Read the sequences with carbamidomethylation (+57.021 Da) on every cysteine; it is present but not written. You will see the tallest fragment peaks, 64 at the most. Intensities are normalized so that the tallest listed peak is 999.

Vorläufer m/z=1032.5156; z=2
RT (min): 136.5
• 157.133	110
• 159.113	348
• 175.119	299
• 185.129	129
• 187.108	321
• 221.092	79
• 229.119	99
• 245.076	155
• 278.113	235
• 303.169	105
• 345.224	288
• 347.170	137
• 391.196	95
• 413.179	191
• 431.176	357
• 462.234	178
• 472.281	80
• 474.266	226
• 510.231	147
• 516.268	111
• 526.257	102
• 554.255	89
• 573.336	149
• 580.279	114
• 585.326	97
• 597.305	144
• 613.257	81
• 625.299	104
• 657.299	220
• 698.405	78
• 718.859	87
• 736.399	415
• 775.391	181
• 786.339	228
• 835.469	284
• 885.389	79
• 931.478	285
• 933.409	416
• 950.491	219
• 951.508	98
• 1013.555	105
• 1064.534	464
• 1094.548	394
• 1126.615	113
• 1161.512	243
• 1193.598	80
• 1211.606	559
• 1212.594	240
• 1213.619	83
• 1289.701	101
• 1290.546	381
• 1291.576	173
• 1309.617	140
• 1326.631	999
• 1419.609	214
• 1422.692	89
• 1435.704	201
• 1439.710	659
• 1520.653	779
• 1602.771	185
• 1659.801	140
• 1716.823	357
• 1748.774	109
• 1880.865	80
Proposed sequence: LAYGGYLDFNDVYVEGIR, probability 90%
Modifications: none; Molecular formula: C96H138N22O29; Theoretical neutral mass: 2063.0000 Da; Mass error: +8.1 ppm; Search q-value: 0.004; Protein: Homoserine dehydrogenase (thrA, O67677); Position in protein: 210-227; Taxon: Aquifex aeolicus; Precursor neutral mass: 2063.017 Da; Residues whose order the peaks leave open: L1-A2, G16-I17
Ions assigned: {"a2": 157.133, "y1": 175.119, "b2": 185.129, "internal YG": 221.092, "internal LD": 229.119, "internal YGG": 278.113, "y3": 345.224, "internal GGYL": 391.196, "b5": 462.234, "y4": 474.266, "y5": 573.336, "y10-H2O(2+)": 597.305, "b6": 625.299, "y6": 736.399, "y7": 835.469, "y8": 950.491, "y9": 1064.534, "y10-H2O": 1193.598, "y10": 1211.606, "y11-NH3": 1309.617, "y11": 1326.631, "y12-NH3": 1422.692, "y12": 1439.710, "y13": 1602.771, "y14": 1659.801, "y15": 1716.823}

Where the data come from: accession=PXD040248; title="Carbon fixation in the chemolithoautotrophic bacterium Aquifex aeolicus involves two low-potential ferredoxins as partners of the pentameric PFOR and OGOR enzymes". Organism: Aquifex aeolicus. The sample: strain: VF5; material: cells; medium: SME mineral medium with H2/CO2 and thiosulfate; time: late exponential phase; extract: soluble fraction. Digested with trypsin. How were the spectra acquired? On Q Exactive, using HCD.